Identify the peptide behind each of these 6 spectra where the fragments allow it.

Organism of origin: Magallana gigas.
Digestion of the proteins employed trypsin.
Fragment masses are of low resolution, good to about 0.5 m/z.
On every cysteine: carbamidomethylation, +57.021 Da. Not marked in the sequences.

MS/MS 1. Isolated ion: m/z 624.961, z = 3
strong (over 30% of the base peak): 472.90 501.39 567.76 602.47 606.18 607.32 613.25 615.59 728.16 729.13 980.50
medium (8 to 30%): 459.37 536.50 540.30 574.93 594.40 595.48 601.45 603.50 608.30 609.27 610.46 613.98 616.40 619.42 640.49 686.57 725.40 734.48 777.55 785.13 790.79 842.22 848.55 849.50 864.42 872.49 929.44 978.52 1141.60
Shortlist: {"SPYFVMFGPDICGPGTK": 0.90}
Elemental formula: C86H125N19O24S2
Matched peaks: {"y5+": 459.37, "y9++": 472.90, "y10++": 501.39, "y11++": 574.93, "y12++": 640.49, "b5+": 594.40, "b6+": 725.40, "b7+": 872.49, "b8+": 929.44, "b10+": 1141.60, "b14++": 785.13, "y6-H2O+": 601.45, "b5+ 13C": 595.48}

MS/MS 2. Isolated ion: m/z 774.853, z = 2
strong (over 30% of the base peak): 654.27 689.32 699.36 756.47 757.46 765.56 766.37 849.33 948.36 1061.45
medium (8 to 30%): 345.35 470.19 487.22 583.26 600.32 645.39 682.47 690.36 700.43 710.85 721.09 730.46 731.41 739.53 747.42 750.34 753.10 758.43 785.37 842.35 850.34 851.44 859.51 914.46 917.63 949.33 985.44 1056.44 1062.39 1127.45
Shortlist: {"SGENVLVCGPNGCGK picked at isotope +1": 0.90}
Elemental formula: C61H102N20O23S2
Matched peaks: {"y7+": 689.32, "y7++": 345.35, "y8+": 849.33, "y9+": 948.36, "y10+": 1061.45, "b5+": 487.22, "b6+": 600.32, "b7+": 699.36, "b8+": 859.51, "b11+": 1127.45, "b5-NH3+": 470.19, "b6-NH3+": 583.26, "b8-NH3+": 842.35, "a10+": 985.44, "prec-H2O++": 765.56, "y7+ 13C": 690.36, "b7+ 13C": 700.43, "y8+ 13C": 850.34, "y9+ 13C": 949.33, "y10+ 13C": 1062.39}

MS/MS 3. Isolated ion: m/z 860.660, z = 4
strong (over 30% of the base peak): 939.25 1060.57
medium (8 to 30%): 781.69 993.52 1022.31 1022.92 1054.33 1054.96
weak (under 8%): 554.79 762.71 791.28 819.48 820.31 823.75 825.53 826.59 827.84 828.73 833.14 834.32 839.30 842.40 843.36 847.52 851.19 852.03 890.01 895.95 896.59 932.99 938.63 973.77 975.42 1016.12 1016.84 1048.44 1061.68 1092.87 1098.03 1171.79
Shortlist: {"FINSYEETLGTTHPTFYQGSYSQALNDAKR picked at isotope +1": 0.50, "FINSYEETLGTTHPTFYQGSYSQALN[Deamidated]DAKR": 0.05}
Matched peaks (top candidate): {"y17++": 973.77, "y21++": 1171.79, "y21+++": 781.69, "y25+++": 939.25, "y26+++": 993.52, "y27+++": 1022.31, "y28+++": 1060.57, "y28-H2O+++": 1054.33}

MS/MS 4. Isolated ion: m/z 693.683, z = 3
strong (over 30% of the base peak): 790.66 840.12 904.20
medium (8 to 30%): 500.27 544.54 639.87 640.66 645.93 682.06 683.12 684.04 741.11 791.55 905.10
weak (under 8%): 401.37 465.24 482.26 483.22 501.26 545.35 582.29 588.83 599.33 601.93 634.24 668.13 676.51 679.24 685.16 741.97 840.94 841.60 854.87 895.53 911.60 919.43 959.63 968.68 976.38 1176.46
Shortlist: {"GSQQVVDYN[Deamidated]GERTLEALAK": 0.80}
Matched peaks: {"y10++": 544.54, "y11++": 601.93, "y13++": 741.11, "y14++": 790.66, "y15++": 840.12, "y16++": 904.20, "y17+++": 645.93, "b4+": 401.37, "b5+": 500.27, "b6+": 599.33, "b12++": 668.13, "y17-H2O+++": 639.87, "b5-H2O+": 482.26, "b5-NH3+": 483.22, "b5+ 13C": 501.26}

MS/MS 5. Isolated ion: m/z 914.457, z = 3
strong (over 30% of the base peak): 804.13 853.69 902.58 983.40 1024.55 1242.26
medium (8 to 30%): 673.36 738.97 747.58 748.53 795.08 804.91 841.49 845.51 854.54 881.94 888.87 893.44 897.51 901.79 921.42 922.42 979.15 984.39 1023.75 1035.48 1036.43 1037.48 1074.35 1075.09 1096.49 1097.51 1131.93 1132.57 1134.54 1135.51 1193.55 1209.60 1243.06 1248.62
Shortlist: {"CKDDVFTHLYTLIVNPDN[Deamidated]SYVVK": 0.35, "CKDDVFTHLYTLIVN[Deamidated]PDNSYVVK": 0.10}
Localization is not certain.
Matched peaks (top candidate): {"y8+": 922.42, "y9+": 1036.43, "y10+": 1135.51, "b12++": 747.58, "b13++": 804.13, "b14++": 853.69, "b18++": 1074.35, "y11+ or b21++": 1248.62, "y9+ 13C": 1037.48}

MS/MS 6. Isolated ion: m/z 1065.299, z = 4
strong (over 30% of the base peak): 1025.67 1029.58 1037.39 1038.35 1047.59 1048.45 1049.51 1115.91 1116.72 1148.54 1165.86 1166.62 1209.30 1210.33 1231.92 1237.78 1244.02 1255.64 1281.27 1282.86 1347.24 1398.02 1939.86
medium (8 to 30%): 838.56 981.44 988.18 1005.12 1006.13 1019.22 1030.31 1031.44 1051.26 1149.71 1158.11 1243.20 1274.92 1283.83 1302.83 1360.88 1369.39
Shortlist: {"TDTVLPIHAEAPAFTEM[Oxidation]SVEQEVLETGIKVVDLLAPYSK picked at isotope +1": 0.70, "TDTVLPIHAEAPAFTEM[Oxidation]SVEQ[Deamidated]EVLETGIKVVDLLAPYSK": 0.05}
Either deamidation, or the instrument picked a heavier isotope.
Matched peaks (top candidate): {"y20++": 1115.91, "y21++": 1165.86, "y22++": 1209.30, "y23++": 1282.86, "y24++": 1347.24, "y25++": 1398.02, "y26+++": 981.44, "y28+++": 1037.39, "y35+++": 1281.27, "b11+": 1148.54, "b34+++": 1231.92, "b35+++": 1255.64, "y28-H2O+++": 1031.44, "b16-H2O++": 838.56, "b19-H2O++ or y27+++": 1005.12, "b11+ 13C": 1149.71}